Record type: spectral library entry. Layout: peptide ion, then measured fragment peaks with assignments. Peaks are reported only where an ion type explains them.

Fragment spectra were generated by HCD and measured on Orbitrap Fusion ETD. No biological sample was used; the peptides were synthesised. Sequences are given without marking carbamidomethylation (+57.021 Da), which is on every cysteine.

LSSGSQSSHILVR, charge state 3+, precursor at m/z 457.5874
101.072  117 (imm(Q));
110.072  85 (imm(H));
145.062  133 (int. SG);
147.078  94 (int. SS-28);
173.130  495 (a2);
175.073  87 (int. SS);
175.120  529 (y1);
183.114  116 (b2-18);
198.089  60 (int. SQ-18);
201.124  312 (b2);
214.084  148 (int. SSG-18);
216.099  103 (int. SQ);
232.094  74 (int. SSG);
274.189  195 (y2);
319.213  85 (y5^2);
387.274  523 (y3);
406.247  123 (y7^2);
461.268  148 (y8-18^2);
461.763  358 (y8-17^2);
470.279  97 (y8^2);
500.359  415 (y4);
504.788  94 (y9-18^2);
513.791  362 (y9^2);
533.297  111 (y10-18^2);
533.792  89 (y10-17^2);
542.302  460 (y10^2);
576.814  158 (y11-18^2);
585.818  640 (y11^2);
620.325  134 (y12-18^2);
629.334  539 (y12^2);
637.418  417 (y5);
724.452  538 (y6);
811.484  999 (y7);
922.516  85 (y8-17);
939.543  229 (y8);
1026.576  100 (y9);
1083.602  133 (y10)
Certainty: secure

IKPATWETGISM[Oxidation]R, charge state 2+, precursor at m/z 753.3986
102.056  48 (imm(E));
129.114  45 (imm(R));
175.120  211 (y1);
240.136  37 (int. GIS-18);
242.188  170 (b2);
252.136  70 (int. PAT-18);
258.149  42 (int. GIS);
270.146  237 (int. PAT);
409.189  55 (y3);
515.305  70 (y5-64);
579.297  167 (y5);
600.809  177 (y11-64^2);
616.348  181 (y6-64);
623.804  178 (y11-18^2);
632.807  653 (y11^2);
664.859  133 (y12-64^2);
680.343  287 (y6);
696.858  198 (y12^2);
745.389  233 (y7-64);
809.384  290 (y7);
931.476  255 (y8-64);
995.469  245 (y8);
1032.521  287 (y9-64);
1096.519  329 (y9);
1103.551  157 (y10-64);
1200.608  999 (y11-64);
1264.609  660 (y11)
Certainty: secure

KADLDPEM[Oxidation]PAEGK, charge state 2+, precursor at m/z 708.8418
101.108  47 (a1);
129.103  663 (y1-18);
130.087  53 (y1-17);
147.114  94 (y1);
169.098  59 (int. PA);
182.130  52 (b2-18);
183.114  42 (b2-17);
186.125  72 (y2-18);
199.108  86 (int. PE-28);
200.141  109 (b2);
204.135  423 (y2);
227.104  42 (int. PE);
297.157  76 (b3-18);
298.141  187 (b3-17);
315.168  378 (b3);
333.178  136 (y3);
344.147  38 (int. DLD);
355.163  44 (int. PAEG);
374.140  204 (int. PEM[Oxidation]);
400.257  102 (a4);
404.219  42 (y4);
415.184  49 (int. ADLD);
428.252  128 (b4);
458.710  105 (b8^2);
483.261  90 (y5-18);
489.172  37 (int. DPEM[Oxidation]);
501.270  786 (y5);
515.289  83 (a5);
525.269  92 (b5-18);
526.253  84 (b5-17);
542.229  37 (int. PEM[Oxidation]PA);
543.280  787 (b5);
584.309  177 (y6-64);
607.274  63 (b11^2);
648.305  119 (y6);
671.272  79 (int. PEM[Oxidation]PAE);
676.842  999 (parent-64^2);
699.835  77 (parent-18^2);
700.326  77 (parent-17^2);
769.376  140 (b7);
810.405  817 (y8-64);
852.413  150 (b8-64);
856.388  46 (y8-18);
874.403  847 (y8);
916.414  234 (b8);
925.431  153 (y9-64);
989.433  148 (y9);
1020.499  81 (b10-64);
1038.514  65 (y10-64);
1084.503  48 (b10);
1102.523  71 (y10);
1149.553  99 (b11-64);
1153.542  120 (y11-64);
1213.548  82 (b11);
1217.548  104 (y11);
1224.579  165 (y12-64);
1288.582  117 (y12)
Certainty: secure

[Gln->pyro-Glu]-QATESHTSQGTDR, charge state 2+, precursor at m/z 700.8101
102.055  74 (imm(E));
110.072  162 (imm(H));
175.120  324 (y1);
197.103  36 (int. SH-28);
225.099  69 (int. SH);
231.098  36 (int. TE);
266.113  36 (b3-18);
284.124  94 (b3);
300.121  35 (int. TES-18);
318.130  62 (int. TES);
395.157  123 (b4-18);
442.205  164 (y8-18^2);
448.219  245 (y4);
451.212  239 (y8^2);
485.721  103 (y9-18^2);
494.729  220 (y9^2);
500.202  34 (b5);
550.247  62 (y10-18^2);
559.248  110 (y10^2);
576.279  136 (y5);
600.764  36 (y11-18^2);
609.266  180 (a6);
609.777  120 (y11^2);
619.250  136 (b6-18);
637.261  210 (b6);
663.310  534 (y6);
691.805  999 (parent-18^2);
738.310  144 (b7);
746.341  61 (y7-18);
764.358  783 (y7);
901.417  296 (y8);
935.393  38 (b9-18);
953.402  82 (b9);
988.447  199 (y9);
1226.509  84 (b12)
Certainty: secure

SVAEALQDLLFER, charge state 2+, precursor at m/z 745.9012
159.114  758 (a2);
171.114  22 (int. VA);
173.092  75 (int. AE-28);
175.120  185 (y1);
185.130  50 (int. AL);
187.109  600 (b2);
201.088  402 (int. AE);
240.135  91 (b3-18);
242.151  40 (int. LQ);
244.095  19 (int. QD);
258.146  347 (b3);
272.126  429 (int. AEA);
300.158  49 (int. VAE);
304.162  145 (y2);
357.177  43 (int. LQD);
359.195  63 (a4);
369.179  151 (b4-18);
385.211  66 (int. AEAL);
387.189  143 (b4);
428.213  19 (int. ALQD);
430.233  40 (a5);
434.207  38 (y3-17);
440.217  170 (b5-18);
451.232  383 (y3);
451.745  45 (y7-18^2);
458.227  121 (b5);
470.257  18 (int. LQDL);
543.319  40 (a6);
553.305  69 (b6-18);
564.318  296 (y4);
571.316  41 (b6);
677.402  478 (y5);
792.429  586 (y6);
814.401  17 (b8);
902.474  62 (y7-18);
903.465  210 (y7-17);
920.489  999 (y7);
1033.574  848 (y8);
1087.578  36 (y9-17);
1104.610  850 (y9);
1233.656  346 (y10);
1304.691  551 (y11)
Certainty: secure

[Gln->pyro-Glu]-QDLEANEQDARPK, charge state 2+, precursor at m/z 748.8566
102.056  352 (imm(E));
129.103  81 (y1-18);
186.089  69 (int. AN);
215.140  56 (int. LE-28);
226.156  95 (y2-18);
228.147  71 (int. AR);
243.135  543 (int. LE);
244.094  127 (int. NE);
244.167  531 (y2);
297.120  91 (int. EAN-18);
312.157  408 (a3);
314.173  109 (int. LEA);
315.132  133 (int. EAN);
340.152  896 (b3);
400.269  257 (y3);
413.217  78 (y7-18^2);
441.201  134 (a4);
451.187  70 (b4-18);
454.282  54 (y4-17);
469.196  782 (b4);
470.731  56 (y8-17^2);
471.234  89 (int. QDAR);
471.306  999 (y4);
479.244  177 (y8^2);
506.249  96 (y9-17^2);
514.763  368 (y9^2);
522.223  103 (b5-18);
540.233  201 (b5);
570.280  93 (y10-18^2);
570.780  94 (y10-18^2+i);
579.286  155 (y10^2);
586.335  484 (y5);
635.826  125 (y11^2);
696.386  69 (y6-18);
714.399  607 (y6);
739.850  115 (parent-18^2);
740.346  323 (parent-17^2);
783.320  167 (b7);
825.425  157 (y7-18);
843.437  621 (y7);
939.473  51 (y8-18);
940.453  317 (y8-17);
957.481  867 (y8);
1010.516  49 (y9-18);
1011.495  248 (y9-17);
1028.519  752 (y9);
1139.550  50 (y10-18);
1140.537  92 (y10-17);
1157.566  140 (y10);
1253.549  188 (b11)
Certainty: secure